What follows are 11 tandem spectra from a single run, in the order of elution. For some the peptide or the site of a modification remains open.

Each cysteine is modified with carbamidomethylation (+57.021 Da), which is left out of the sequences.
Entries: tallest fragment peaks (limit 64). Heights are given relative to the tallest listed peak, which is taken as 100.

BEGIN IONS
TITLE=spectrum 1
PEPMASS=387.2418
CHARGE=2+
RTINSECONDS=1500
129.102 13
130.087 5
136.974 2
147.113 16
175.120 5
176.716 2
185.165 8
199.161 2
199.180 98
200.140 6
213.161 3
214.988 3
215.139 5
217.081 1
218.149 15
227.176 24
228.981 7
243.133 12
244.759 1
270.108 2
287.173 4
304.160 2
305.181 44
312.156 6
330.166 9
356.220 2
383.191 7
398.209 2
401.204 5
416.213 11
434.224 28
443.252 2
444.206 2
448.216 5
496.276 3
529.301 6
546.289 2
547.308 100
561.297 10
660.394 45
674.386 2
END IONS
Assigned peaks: no ion series assigned
Peptide matches: no peptide assigned

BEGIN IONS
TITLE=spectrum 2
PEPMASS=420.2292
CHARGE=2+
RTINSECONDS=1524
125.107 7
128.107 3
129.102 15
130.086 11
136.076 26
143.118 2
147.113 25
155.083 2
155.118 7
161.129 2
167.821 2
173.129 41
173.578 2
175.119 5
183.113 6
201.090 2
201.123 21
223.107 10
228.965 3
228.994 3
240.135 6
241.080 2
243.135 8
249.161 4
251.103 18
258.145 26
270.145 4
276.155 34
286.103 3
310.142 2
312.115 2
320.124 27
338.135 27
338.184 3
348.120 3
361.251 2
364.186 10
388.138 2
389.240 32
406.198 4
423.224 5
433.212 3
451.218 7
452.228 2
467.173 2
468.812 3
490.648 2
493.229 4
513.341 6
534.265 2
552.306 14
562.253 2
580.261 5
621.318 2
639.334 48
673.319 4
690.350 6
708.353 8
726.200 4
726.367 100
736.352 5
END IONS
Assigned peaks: 129.102 y1-H2O, 130.086 y1-NH3, 136.076 Y immonium, 147.113 y1, 173.129 a2, 183.113 b2-H2O, 201.123 b2, 223.107 int(SY-CO), 243.135 int(LE), 251.103 int(SY), 258.145 y2-H2O, 270.145 b3-H2O, 276.155 y2, 320.124 int(SSY-H2O), 338.135 int(SSY), 364.186 int(SYL), 389.240 y3, 406.198 int(YLE), 423.224 a4, 433.212 b4-H2O, 451.218 b4, 493.229 int(SYLE), 552.306 y4, 621.318 y5-H2O, 639.334 y5, 708.353 y6-H2O, 726.367 y6
Peptide matches:
- LSSYLEK (good)
Mass error: +0.3 ppm | Share of listed intensity explained: 83%

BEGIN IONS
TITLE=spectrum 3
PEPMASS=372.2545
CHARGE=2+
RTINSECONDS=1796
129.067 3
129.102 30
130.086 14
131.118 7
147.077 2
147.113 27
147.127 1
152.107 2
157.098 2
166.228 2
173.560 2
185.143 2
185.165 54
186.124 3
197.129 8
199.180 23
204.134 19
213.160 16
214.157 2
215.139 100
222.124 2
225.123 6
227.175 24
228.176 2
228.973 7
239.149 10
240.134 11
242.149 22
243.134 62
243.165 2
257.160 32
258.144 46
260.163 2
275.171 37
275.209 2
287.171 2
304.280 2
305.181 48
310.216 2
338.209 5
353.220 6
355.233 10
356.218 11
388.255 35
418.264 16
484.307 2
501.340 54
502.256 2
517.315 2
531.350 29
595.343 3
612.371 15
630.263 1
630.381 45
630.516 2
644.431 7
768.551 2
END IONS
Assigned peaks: 129.102 y1-H2O, 130.086 y1-NH3, 147.113 y1, 185.165 a2, 186.124 y2-H2O, 204.134 y2, 213.160 b2, 287.171 y3-H2O, 305.181 y3, 418.264 y4, 531.350 y5, 644.431 y6
Peptide matches:
- VIIITGK (fair)
- VLLITGK (speculative)

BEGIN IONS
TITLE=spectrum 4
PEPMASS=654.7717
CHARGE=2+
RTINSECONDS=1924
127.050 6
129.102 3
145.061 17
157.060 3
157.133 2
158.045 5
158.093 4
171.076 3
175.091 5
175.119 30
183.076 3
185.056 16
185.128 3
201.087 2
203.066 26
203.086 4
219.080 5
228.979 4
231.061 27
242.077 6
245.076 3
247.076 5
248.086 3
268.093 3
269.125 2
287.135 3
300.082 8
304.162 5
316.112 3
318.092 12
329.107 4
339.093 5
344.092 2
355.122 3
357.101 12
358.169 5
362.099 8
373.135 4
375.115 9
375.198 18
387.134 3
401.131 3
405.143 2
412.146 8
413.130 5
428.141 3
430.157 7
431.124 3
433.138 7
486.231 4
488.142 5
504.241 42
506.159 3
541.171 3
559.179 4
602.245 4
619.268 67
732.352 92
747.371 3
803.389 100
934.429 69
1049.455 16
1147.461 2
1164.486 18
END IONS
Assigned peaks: no ion series assigned
Peptide matches: unidentified

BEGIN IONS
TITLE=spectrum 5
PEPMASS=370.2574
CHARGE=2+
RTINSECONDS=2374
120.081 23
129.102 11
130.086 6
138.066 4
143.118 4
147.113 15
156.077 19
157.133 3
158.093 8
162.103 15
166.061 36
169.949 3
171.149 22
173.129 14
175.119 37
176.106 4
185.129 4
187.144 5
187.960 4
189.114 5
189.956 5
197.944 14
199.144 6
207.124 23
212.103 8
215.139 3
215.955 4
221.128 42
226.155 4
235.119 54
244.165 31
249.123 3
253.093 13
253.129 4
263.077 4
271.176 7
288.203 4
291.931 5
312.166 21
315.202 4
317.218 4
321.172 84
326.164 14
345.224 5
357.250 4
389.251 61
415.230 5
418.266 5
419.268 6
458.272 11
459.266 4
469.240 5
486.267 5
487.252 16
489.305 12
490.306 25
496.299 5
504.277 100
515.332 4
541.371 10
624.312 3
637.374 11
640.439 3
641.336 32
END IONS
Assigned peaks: 129.102 y1-H2O, 130.086 y1-NH3, 147.113 y1, 171.149 a2, 199.144 b2, 226.155 y2-H2O, 244.165 y2, 357.250 y3, 541.371 y5, 640.439 y6
Peptide matches:
- VVLALPK (fair)

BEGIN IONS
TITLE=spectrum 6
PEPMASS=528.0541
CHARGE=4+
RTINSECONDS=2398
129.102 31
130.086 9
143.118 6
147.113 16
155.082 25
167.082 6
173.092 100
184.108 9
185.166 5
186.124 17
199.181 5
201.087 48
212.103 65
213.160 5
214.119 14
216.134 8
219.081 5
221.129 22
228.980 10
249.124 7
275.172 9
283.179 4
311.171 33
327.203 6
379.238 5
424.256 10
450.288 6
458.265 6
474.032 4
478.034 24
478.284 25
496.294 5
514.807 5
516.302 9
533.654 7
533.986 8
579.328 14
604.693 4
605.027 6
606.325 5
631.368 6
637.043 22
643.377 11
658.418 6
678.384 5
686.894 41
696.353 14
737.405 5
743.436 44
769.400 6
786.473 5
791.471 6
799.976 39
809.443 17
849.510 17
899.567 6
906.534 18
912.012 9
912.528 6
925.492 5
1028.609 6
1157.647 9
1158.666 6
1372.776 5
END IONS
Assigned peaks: no ion series assigned
Peptide matches: unidentified

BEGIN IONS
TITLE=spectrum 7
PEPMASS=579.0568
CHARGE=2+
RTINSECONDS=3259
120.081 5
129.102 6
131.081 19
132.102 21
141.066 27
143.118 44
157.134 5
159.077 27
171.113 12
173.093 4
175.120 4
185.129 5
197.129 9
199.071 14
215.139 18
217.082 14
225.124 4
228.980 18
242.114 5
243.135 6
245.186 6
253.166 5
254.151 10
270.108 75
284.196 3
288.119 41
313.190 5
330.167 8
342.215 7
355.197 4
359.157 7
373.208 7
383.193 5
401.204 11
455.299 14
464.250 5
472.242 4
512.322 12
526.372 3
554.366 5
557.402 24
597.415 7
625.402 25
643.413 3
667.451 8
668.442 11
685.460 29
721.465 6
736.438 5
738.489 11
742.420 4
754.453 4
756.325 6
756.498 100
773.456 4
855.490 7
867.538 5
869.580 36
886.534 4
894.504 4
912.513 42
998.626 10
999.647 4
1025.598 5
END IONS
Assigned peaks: no ion series assigned
Peptide matches: unidentified

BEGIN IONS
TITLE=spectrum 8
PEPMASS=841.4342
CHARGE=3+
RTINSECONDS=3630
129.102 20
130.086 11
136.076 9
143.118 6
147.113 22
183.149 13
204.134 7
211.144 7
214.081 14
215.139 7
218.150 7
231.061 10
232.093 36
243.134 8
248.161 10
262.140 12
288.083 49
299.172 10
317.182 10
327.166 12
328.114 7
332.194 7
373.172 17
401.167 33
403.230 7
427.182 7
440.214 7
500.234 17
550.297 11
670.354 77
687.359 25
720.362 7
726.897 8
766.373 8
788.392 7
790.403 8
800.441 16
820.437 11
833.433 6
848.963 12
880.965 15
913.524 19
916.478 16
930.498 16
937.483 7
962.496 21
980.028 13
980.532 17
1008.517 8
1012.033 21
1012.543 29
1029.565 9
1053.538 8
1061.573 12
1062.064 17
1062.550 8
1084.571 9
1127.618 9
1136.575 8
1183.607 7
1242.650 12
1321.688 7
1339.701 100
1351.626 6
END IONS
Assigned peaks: 129.102 y1-H2O, 130.086 y1-NH3, 136.076 Y immonium, 147.113 y1, 231.061 b2, 262.140 y2, 288.083 b3, 373.172 a4, 401.167 b4, 500.234 b5, 848.963 y16-CH4SO^2, 880.965 y16^2, 962.496 y9, 980.028 y18-CH4SO^2, 980.532 y18-CH4SO^2 13C, 1012.033 y18^2, 1012.543 y18^2 13C, 1029.565 y19-CH4SO^2, 1061.573 y19^2
Peptide matches:
- DDGLVVYGKEEINKALQM[Oxidation]GAIDK (good)
Mass error: +2.9 ppm | Share of listed intensity explained: 36%

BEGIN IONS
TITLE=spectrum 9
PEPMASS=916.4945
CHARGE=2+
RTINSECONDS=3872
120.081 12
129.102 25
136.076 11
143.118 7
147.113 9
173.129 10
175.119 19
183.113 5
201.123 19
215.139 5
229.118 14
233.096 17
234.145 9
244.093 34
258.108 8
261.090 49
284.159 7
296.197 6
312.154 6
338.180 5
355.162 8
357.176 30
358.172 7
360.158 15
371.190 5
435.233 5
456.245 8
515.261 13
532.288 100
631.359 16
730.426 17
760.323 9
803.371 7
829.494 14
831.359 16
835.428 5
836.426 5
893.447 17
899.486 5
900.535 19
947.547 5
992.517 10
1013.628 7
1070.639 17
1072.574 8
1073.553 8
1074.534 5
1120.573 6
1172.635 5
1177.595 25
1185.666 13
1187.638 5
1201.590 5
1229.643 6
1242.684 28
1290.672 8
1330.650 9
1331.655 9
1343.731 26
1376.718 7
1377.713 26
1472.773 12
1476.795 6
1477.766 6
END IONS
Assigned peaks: 129.102 y1-H2O, 147.113 y1, 234.145 y2, 1201.590 y11-H2O
Peptide matches:
- KIGNISMDDVIEVAISK (tentative)
- ISSAVAICHLDYKARK (speculative)

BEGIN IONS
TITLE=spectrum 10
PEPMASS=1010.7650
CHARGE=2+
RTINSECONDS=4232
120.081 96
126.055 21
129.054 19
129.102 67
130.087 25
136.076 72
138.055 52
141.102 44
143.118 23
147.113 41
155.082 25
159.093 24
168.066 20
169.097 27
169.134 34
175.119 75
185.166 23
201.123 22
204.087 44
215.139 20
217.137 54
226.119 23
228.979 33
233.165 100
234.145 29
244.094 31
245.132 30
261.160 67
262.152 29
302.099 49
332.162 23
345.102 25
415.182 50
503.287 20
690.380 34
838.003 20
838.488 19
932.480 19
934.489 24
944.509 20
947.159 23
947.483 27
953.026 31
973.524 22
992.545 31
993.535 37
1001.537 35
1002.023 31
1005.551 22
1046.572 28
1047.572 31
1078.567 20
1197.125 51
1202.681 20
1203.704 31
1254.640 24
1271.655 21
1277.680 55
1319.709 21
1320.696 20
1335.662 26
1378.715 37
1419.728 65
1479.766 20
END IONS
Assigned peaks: no ion series assigned
Peptide matches: no peptide assigned

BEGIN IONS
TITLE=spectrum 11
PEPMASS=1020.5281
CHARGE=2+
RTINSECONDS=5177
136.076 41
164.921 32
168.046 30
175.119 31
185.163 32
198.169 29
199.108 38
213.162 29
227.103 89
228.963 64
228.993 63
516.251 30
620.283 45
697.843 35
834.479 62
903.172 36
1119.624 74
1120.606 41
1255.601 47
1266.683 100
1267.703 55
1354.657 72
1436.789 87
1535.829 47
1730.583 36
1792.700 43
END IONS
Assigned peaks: no ion series assigned
Peptide matches: not identified

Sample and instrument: Conditions of this sample: organism: Metallosphaera javensis; material: whole cells; treatment: none (host monoculture). Proteins were digested with trypsin. Acquisition: HCD on Orbitrap Exploris 480.